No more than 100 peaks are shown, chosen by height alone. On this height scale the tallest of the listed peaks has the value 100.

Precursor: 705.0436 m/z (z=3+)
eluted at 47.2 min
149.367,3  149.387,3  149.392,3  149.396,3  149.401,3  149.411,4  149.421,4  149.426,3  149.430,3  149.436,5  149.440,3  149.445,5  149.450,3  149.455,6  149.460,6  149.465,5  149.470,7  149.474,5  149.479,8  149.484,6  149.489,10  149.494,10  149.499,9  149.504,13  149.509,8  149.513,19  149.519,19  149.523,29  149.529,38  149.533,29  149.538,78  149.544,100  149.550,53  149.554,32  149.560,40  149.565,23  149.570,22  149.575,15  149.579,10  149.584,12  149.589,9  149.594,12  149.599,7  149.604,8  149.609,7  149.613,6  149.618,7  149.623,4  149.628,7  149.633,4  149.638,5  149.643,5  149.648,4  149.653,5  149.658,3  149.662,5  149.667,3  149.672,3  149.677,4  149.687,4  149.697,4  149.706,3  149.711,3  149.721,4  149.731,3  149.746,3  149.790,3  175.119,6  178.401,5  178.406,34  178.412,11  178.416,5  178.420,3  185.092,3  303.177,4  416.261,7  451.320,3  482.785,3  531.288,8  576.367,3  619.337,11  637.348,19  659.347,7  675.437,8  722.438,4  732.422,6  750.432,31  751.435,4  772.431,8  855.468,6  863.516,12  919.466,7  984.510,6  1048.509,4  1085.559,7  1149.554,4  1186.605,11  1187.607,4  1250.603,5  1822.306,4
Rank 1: (tmtpro)-SASSLITTEM(ox)LQDIQR (prob. 90%)
Molecular formula: C82[13C]7H154N22[15N]2O32S | Monoisotopic mass: 2112.1057 Da | Share of listed intensity explained: 17% | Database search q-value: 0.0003 | Organism: Homo sapiens
Identified fragments: [(750.432, "b5+"), (637.348, "b4+"), (863.516, "b6+"), (1186.605, "y10-CH4SO+"), (619.337, "b4-H2O+"), (772.431, "y6+"), (531.288, "y4+"), (659.347, "y5+"), (919.466, "y7+"), (1085.559, "y9-CH4SO+"), (416.261, "y3+"), (984.510, "y8-CH4SO+"), (855.468, "y7-CH4SO+"), (732.422, "b5-H2O+"), (175.119, "y1+"), (1250.603, "y10+"), (1149.554, "y9+"), (751.435, "b5+ M+1"), (1048.509, "y8+"), (303.177, "y2+"), (722.438, "a5+"), (1187.607, "y10-CH4SO+ M+1")]

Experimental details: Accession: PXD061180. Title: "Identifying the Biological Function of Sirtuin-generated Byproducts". Sample origin: Homo sapiens. Sample conditions: strain: HCT116; material: cell lysate; extract: soluble fraction after 48-58 °C heat gradient; multiplexed treatments: water control, O-acetyl-ADP-ribose, ADP-ribose, nicotinamide, NAD, AMP (1 mM each). The digesting enzyme was trypsin. The instrument was Orbitrap Fusion Lumos, and the fragmentation method was HCD.